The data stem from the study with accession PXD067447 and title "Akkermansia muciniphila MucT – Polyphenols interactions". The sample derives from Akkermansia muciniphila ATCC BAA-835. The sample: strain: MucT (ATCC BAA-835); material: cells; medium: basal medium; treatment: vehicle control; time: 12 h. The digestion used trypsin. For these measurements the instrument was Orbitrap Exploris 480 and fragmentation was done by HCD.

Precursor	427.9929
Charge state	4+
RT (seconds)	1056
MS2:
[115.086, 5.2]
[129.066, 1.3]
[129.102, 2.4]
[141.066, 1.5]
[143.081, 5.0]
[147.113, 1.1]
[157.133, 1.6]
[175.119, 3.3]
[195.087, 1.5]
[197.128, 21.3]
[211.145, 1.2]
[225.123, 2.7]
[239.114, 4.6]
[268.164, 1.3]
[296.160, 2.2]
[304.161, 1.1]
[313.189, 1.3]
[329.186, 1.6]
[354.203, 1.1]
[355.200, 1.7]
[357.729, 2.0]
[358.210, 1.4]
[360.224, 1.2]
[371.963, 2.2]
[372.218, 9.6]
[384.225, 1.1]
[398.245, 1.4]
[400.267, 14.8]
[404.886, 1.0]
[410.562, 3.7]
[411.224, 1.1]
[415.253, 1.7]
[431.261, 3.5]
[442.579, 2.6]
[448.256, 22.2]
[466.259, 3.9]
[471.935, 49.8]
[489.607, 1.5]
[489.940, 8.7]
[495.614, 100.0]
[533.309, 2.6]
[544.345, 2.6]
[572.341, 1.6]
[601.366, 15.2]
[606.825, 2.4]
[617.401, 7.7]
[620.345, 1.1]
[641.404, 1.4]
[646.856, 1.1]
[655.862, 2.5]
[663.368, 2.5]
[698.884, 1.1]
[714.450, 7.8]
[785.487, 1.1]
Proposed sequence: QIALARGTTEEHVRK [90%]
Modifications: none
Formula: C72H125N25O23
Theoretical neutral mass: 1707.9380 Da
Intensity explained: 14%
Backbone bonds with an ion: 4 of 14
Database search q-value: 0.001
From protein: Carbamoyl phosphate synthase large chain (carB, A0A2N8HG26)
Observed mass: 1707.942 Da
Order not shown by the fragments: Q1-I2, L4-A5, R6-R14
Ion assignments: [(129.102, "y(1)-H2O"), (147.113, "y(1)"), (225.123, "b(2)-NH3"), (296.160, "b(3)-NH3"), (313.189, "b(3)"), (404.886, "y(10)^3+"), (448.256, "b(9)-NH3^2+"), (466.259, "y(12)^3+"), (489.940, "y(13)^3+"), (606.825, "y(10)^2+"), (698.884, "y(12)^2+")]
Likely also present: AALGLAAAAK (2+, m/z 428.77): b(2) 143.081, y(4) 360.224, y(5) 431.261, y(6) 544.345, y(7) 601.366, y(8) 714.450, y(9) 785.487